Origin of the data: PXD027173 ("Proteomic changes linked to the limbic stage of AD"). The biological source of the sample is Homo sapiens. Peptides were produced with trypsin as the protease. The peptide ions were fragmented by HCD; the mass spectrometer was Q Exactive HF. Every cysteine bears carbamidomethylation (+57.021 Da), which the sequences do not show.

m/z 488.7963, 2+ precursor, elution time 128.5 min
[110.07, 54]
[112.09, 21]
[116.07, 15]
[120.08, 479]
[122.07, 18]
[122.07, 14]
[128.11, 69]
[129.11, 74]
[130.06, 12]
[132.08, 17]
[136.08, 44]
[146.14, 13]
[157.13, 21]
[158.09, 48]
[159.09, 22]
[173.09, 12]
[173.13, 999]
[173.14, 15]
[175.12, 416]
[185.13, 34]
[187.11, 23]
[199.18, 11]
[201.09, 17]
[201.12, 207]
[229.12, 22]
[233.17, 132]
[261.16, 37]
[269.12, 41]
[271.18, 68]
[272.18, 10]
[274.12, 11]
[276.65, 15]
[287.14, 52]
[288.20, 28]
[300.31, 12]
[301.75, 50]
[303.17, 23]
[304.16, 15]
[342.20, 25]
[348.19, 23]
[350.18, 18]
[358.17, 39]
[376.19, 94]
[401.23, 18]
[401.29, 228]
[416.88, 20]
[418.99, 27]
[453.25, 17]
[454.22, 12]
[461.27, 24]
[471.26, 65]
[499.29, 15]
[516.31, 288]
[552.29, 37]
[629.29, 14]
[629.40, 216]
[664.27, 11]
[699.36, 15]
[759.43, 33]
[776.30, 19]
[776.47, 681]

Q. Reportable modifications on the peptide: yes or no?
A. No modifications to list.

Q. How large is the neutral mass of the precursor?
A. That works out to 975.578 Da: (m/z − 1.00728) × 2.

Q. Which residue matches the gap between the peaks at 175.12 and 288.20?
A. The residue matching the gap of 113.08 is leucine or isoleucine (L/I), residue mass 113.08.

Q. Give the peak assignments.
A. 175.12 = y1, 288.20 = y2, 401.29 = y3, 516.31 = y4, 629.40 = y5, 776.47 = y6, 201.12 = b2, 348.19 = b3, 158.09 = y1-NH3, 271.18 = y2-NH3, 499.29 = y4-NH3, 173.13 = a2, 229.12 = internal LD, 233.17 = internal IF-CO, 261.16 = internal IF, 342.20 = internal LDI, 376.19 = internal FLD, 112.09 = Imm-R-NH3, 120.08 = Imm-F

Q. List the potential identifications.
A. SIFLDILR
Probability: 99%
Other candidates: -